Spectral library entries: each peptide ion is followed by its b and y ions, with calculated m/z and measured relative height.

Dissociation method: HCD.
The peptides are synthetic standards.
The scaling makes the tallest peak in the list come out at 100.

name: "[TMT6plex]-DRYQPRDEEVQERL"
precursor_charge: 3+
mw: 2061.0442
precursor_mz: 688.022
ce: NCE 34
peakList:
  132.102: 6  # y1
  288.203: 31  # y2
  345.197: 44  # b1
  501.298: 6  # b2
  523.291: 25  # b6^2
  545.304: 12  # y4
  580.804: 62  # b7^2
  635.823: 19  # y10^2
  645.325: 100  # b8^2
  709.847: 31  # b9^2
  759.381: 19  # b10^2
  773.415: 25  # y6
  781.384: 12  # y12^2
  823.410: 19  # b11^2
  859.434: 19  # y13^2
  887.932: 44  # b12^2
  902.458: 31  # y7
  1017.485: 31  # y8

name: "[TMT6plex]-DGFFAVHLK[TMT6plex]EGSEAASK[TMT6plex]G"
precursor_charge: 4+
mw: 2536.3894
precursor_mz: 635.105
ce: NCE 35
peakList:
  345.197: 9  # b1
  433.297: 18  # y2
  491.959: 35  # b9^3
  502.264: 53  # b7^2
  520.329: 58  # y3
  534.973: 25  # b10^3
  549.287: 25  # b3
  553.980: 20  # b11^3
  557.986: 52  # y12^3
  558.806: 12  # b8^2
  582.991: 16  # b12^3
  591.009: 6  # y13^3
  591.366: 50  # y4
  626.005: 43  # b13^3
  649.684: 43  # b14^3
  662.403: 32  # y5
  673.363: 13  # b15^3
  696.355: 48  # b4
  702.374: 13  # b16^3
  711.404: 83  # y10^2
  737.435: 5  # b9^2
  767.393: 97  # b5
  767.946: 100  # y11^2
  791.446: 17  # y6
  836.475: 66  # y12^2
  866.461: 79  # b6
  878.478: 8  # y7
  886.009: 9  # y13^2
  935.500: 16  # y8
  938.504: 5  # b13^2
  974.022: 5  # b14^2
  1064.542: 12  # y9

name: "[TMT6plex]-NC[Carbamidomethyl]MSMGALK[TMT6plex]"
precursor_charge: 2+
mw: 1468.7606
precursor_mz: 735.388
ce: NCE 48
peakList:
  344.213: 100  # b1
  376.276: 93  # y1
  489.360: 28  # y2
  504.244: 99  # b2
  560.397: 10  # y3
  617.418: 24  # y4
  635.284: 59  # b3
  722.316: 56  # b4
  853.357: 21  # b5
  910.378: 43  # b6
  981.415: 10  # b7

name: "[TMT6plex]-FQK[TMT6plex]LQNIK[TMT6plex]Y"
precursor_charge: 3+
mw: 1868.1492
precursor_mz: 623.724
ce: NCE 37
peakList:
  182.081: 9  # y1
  377.239: 46  # b1
  431.781: 44  # b3^2
  488.323: 27  # b4^2
  505.297: 36  # b2
  539.339: 91  # y2
  552.352: 60  # b5^2
  609.374: 100  # b6^2
  652.423: 69  # y3
  665.916: 47  # b7^2
  682.937: 26  # y7^2
  746.966: 37  # y8^2
  766.466: 94  # y4
  862.555: 18  # b3
  894.525: 50  # y5
  975.639: 18  # b4
  1007.609: 44  # y6
  1103.698: 18  # b5
  1217.741: 27  # b6
  1330.825: 18  # b7